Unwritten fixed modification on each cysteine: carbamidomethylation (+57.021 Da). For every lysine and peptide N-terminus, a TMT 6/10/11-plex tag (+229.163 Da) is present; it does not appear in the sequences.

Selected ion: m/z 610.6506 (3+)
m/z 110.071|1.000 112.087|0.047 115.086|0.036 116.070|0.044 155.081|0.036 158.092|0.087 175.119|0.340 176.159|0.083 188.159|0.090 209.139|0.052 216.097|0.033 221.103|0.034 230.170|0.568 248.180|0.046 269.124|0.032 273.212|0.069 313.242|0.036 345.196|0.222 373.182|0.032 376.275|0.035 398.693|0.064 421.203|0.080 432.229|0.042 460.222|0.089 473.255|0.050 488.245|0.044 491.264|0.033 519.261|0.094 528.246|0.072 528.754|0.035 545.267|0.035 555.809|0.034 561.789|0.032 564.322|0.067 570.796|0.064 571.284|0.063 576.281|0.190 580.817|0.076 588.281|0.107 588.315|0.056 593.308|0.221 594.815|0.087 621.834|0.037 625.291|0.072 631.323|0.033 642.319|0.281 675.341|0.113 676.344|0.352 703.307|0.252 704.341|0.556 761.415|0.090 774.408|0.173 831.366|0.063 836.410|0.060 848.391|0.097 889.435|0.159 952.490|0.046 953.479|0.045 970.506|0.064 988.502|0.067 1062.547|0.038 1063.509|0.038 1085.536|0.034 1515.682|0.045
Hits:
1) DQDDQKPGPSER: 99%
Mods: only the fixed ones
Molecular formula: C70[13C]8H126N20[15N]2O28
Calculated monoisotopic mass: 1828.9321 Da
Error: -1.2 ppm
Share of listed intensity explained: 33%
Backbone bonds with an ion: 9 of 11
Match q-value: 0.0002
Protein: Scaffold attachment factor B1 (SAFB, Q15424)
Position in protein: 538-549
Protein's organism: Homo sapiens
Precursor neutral mass: 1828.930 Da
Ion assignments: 112.087 (immonium R-NH3), 158.092 (y1-NH3), 175.119 (y1), 230.170 (intact tag), 345.196 (b1), 373.182 (y3-H2O), 473.255 (b2), 488.245 (y4), 545.267 (y5), 555.809 (y8-NH3 2+), 564.322 (y8 2+), 588.281 (b3), 594.815 (b6 2+), 621.834 (y9 2+), 625.291 (y6-NH3), 642.319 (y6), 703.307 (b4), 831.366 (b5)
Likely interfering peptide: DSSGQHVDVSPTSQR, 3+, precursor 610.30. Ions: 432.229 (b2), 519.261 (b3), 576.281 (b4), 675.341 (y6), 704.341 (b5), 774.408 (y7), 889.435 (y8), 988.502 (y9)

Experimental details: The specimen is from Homo sapiens. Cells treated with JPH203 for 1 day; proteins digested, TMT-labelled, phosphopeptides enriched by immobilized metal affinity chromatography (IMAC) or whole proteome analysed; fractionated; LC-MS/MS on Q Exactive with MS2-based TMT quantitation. Sample details: strain: KKU-213; material: biliary tract cancer cells; extract: whole proteome. The digesting enzyme was trypsin. Data acquired on Q Exactive.